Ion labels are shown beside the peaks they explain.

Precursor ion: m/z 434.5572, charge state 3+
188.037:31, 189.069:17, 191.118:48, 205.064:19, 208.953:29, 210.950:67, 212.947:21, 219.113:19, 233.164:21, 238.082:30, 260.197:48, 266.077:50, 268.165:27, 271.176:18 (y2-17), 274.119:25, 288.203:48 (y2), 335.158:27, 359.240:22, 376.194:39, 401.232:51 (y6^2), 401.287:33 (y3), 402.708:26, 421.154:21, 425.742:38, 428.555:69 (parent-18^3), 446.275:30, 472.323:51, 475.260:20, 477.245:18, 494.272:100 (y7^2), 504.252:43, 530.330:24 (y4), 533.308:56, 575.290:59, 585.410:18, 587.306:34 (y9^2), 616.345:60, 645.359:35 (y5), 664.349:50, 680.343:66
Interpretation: QGEWRDELLR
Confidence: high
Molecular formula: C56H88N18O18
Protein: site-specific DNA-methyltransferase (adenine-specific) (CT1729, Q8KBQ5)
Taxon: Chlorobaculum tepidum
Neutral mass: 1300.650 Da

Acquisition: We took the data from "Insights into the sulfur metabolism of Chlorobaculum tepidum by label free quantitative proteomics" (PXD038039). Sample organism: Chlorobaculum tepidum TLS. Lysis in S-TRAP buffer, TCEP/IAA, S-TRAP digestion, C18 desalting; nanoLC (C18, 45 min gradient for globules, 180 min for cells) on Orbitrap Fusion Lumos, DDA, HCD. The sample: material: whole cell lysate; time: 40 hours post incubation. Digestion: trypsin. Spectra were acquired by HCD fragmentation.